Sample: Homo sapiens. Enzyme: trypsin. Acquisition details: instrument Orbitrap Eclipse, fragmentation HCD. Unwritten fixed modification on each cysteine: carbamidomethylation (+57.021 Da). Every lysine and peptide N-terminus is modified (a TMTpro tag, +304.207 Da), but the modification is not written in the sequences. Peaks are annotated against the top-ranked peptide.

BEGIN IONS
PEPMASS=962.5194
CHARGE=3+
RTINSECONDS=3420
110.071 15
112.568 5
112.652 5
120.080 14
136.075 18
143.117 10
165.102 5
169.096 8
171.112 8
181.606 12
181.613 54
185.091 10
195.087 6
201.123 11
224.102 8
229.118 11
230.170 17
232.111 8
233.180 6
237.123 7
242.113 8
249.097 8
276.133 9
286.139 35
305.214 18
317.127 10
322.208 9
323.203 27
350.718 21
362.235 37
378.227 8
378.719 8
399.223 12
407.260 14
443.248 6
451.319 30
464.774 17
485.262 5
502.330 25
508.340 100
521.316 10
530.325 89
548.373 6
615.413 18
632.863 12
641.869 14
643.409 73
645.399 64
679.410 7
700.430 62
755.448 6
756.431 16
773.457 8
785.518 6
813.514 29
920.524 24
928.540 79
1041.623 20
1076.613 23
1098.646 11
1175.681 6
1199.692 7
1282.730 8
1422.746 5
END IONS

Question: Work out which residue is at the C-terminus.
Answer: K (lysine).

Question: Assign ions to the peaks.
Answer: y2 (508.340), b3 (530.325), b7 (928.540), b4 (643.409), y3 (645.399), b5 (700.430), b1 (362.235), internal GID (286.139), y1 (451.319), b6 (813.514), y3^2 (323.203), a3 (502.330), y5 (920.524), y7 (1076.613), b8 (1041.623), Y immonium (136.075), a4 (615.413), whole tag (305.214), y4-NH3 (756.431), H immonium (110.071), F immonium (120.080), internal IGID (399.223), internal ID (229.118), b9 (1098.646), internal ID-CO (201.123), internal IG-CO (143.117), internal CVG (317.127), internal FQ (276.133), internal IG (171.112), y4 (773.457), y4-NH3^2 (378.719), b11-H2O (1282.730), internal PA (169.096), b10 (1199.692), y8 (1175.681), internal HG (195.087), a6 (785.518), y4-H2O (755.448), y10 (1422.746)

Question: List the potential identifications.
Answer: GPAIGIDLGTTYSCVGVFQHGK
P(correct): 99%

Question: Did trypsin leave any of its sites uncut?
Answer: Zero.

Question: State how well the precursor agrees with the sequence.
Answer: Theoretical m/z 962.5207; mass error -1.3 ppm.

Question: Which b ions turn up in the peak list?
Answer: b1, b3, b4, b5, b6, b7, b8, b9 and b10.

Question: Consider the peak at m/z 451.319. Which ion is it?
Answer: The peak at m/z 451.319 is the ion y1, which here means the last residue (K), charge 1+.